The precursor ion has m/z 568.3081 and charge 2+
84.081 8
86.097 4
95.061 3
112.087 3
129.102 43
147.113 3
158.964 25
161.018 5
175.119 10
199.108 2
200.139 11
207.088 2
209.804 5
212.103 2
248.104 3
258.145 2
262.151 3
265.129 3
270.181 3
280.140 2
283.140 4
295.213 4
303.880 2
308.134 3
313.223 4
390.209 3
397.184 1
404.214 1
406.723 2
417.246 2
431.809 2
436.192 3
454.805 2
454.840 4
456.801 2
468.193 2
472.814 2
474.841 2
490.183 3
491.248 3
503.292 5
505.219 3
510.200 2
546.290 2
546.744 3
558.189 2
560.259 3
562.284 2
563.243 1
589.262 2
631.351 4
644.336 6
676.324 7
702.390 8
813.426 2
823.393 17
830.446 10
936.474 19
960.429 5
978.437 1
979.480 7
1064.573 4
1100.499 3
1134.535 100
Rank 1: AKLFNASQEK
Conf.: 99%
Elemental formula: C50H82N14O16
Monoisotopic mass: 1134.6033 Da
Explained intensity: 33%
Precursor neutral mass: 1134.602 Da
Order taken from the database: Q8-E9
Fragment ions: 84.08 [imm K-NH3], 86.10 [imm L/I], 129.10 [y1-H2O], 147.11 [y1], 200.14 [b2], 258.15 [y2-H2O], 295.21 [b3-H2O], 313.22 [b3], 404.21 [y3], 491.25 [y4], 562.28 [y5], 676.32 [y6], 823.39 [y7], 936.47 [y8], 1064.57 [y9]

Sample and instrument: The biological material was derived from Candidatus Nitrosocaldus cavascurensis. Conditions of this sample: material: cell membrane fraction; medium: freshwater medium with 1 mM ammonium chloride and 1 mM pyruvate; setting: bioreactor batch culture at 68 °C, pH 7.0; extract: n-dodecyl-beta-D-maltoside solubilized membrane proteins, blue-native PAGE gel bands. Digestion of the proteins employed trypsin. The measurements were made on Q Exactive HF. The software merged each recognised isotope cluster into one peak at charge 1.